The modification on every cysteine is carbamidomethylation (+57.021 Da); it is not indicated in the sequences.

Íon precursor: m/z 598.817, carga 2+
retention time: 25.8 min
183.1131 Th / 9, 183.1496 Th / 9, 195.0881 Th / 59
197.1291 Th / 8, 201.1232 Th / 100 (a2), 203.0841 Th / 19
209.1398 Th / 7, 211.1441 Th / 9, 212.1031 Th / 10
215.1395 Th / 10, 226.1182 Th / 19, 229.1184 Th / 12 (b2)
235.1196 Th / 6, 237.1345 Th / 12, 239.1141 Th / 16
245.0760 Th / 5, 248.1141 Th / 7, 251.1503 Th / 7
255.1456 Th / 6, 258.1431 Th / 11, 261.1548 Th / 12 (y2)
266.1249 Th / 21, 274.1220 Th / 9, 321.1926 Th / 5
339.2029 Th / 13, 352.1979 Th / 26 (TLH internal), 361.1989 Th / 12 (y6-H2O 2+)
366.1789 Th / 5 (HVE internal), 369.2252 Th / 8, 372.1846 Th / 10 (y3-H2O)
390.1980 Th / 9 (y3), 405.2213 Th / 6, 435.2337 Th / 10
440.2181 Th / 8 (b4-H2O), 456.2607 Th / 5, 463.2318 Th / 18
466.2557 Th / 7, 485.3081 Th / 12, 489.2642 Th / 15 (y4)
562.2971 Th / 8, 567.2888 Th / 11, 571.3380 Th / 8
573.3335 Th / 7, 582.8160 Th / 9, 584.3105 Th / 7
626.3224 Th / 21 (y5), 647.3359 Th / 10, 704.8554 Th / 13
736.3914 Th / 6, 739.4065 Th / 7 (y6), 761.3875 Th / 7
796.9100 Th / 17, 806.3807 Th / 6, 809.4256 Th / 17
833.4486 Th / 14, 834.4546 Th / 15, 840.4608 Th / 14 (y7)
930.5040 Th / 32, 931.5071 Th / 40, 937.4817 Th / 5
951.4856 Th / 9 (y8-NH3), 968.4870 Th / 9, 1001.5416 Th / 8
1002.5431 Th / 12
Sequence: DIQTLHVENK (0.99)
From protein: Uncharacterized protein (LMXM_34_2920, E9B6H1)
Residues: 345-354
Precursor neutral mass: 1195.619 Da
Order not fixed by the main ion series: D1-I2, N9-K10

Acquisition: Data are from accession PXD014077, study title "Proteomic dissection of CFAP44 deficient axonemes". The sample was taken from Leishmania mexicana MHOM/GT/2001/U1103. Sample conditions: strain: MHOM/GT/2001/U1103 Cas9 T7; material: flagellar skeletons (axonemes) of promastigotes; genotype: parental (Cas9 T7); extract: detergent- and salt-insoluble flagellar skeleton fraction. The enzyme used for digestion was trypsin. How were the spectra acquired? On Q Exactive, using HCD.